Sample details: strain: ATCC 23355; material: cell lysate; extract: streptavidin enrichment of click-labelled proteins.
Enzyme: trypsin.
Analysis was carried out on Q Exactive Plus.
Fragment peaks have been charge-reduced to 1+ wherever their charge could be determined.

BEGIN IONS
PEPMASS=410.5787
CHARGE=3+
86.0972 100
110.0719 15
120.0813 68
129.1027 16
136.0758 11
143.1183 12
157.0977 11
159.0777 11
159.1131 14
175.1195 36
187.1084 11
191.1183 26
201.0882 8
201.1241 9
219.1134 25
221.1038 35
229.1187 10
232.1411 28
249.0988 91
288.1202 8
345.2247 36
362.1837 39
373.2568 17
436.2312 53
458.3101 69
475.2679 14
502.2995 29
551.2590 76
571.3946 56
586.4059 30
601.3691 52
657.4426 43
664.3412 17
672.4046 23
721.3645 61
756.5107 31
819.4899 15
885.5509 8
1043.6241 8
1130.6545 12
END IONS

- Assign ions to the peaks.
  175.1195 -> y1; 586.4059 -> y5; 657.4426 -> y6; 756.5107 -> y7; 885.5509 -> y8; 1043.6241 -> y10; 1130.6545 -> y11; 187.1084 -> b2; 159.1131 -> a2; 288.1202 -> int SAE; 86.0972 -> immonium L/I

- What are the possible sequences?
  VSSAEVAGILKR (high)

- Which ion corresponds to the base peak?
  m/z 86.0972, ion immonium L/I, the immonium ion of leucine or isoleucine.

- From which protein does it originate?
  DeoR family transcriptional regulator (TUM16652_11950, A0ABD0BTA7), residues 182 to 193; it is shared, with other genes numbering 3.